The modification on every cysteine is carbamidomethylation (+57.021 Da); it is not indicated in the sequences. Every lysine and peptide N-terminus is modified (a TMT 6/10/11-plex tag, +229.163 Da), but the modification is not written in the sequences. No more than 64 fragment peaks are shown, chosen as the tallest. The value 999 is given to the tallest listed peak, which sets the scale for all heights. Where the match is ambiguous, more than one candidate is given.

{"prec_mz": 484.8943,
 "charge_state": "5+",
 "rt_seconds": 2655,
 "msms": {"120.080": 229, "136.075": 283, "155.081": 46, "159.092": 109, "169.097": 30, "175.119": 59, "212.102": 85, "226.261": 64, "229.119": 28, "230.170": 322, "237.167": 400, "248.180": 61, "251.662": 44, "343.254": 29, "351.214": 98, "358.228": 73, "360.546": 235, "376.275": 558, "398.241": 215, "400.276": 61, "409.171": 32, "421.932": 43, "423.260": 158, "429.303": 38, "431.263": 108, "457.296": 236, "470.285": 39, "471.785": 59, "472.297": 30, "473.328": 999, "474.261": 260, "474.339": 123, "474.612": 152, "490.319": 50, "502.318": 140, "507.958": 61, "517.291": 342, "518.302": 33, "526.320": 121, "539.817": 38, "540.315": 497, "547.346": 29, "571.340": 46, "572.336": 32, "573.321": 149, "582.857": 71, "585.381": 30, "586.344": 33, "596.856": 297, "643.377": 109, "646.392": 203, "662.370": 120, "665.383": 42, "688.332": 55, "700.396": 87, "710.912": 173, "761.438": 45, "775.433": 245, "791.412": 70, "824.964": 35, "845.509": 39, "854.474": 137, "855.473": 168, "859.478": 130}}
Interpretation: EKEPHLVEEVSVLPK
Confidence in the match: 0.99
Modifications: only the fixed ones | Precursor error: +2.3 ppm | Explained intensity: 56% | Cleavages seen: 10 of 14 | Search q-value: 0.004 | Precursor neutral mass: 2419.435 Da | Order taken from the database: E1-E3, S11-L13
Fragment ions: y2 473.328; y1 376.275; b5++ 540.315; y2++ 237.167; b9+++ 517.291; tag ion 230.170; b6++ 596.856; b9++ 775.433; b5+++ 360.546; b6+++ 398.241; b7++ 646.392; b8++ 710.912; b3++ 423.260; b11-H2O++ 859.478; b7+++ 431.263; b4++ 471.785; b3 845.509; b10++ 824.964; VE internal 229.119

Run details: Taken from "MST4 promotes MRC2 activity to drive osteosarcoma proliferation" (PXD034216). Species: Homo sapiens. Sample conditions: strain: SaOS-2; material: osteosarcoma cells; tmt mix: MST4 overexpression and empty vector control, three replicates each. Enzymatic digestion was performed using trypsin. Spectra from Orbitrap Fusion, fragmentation method HCD.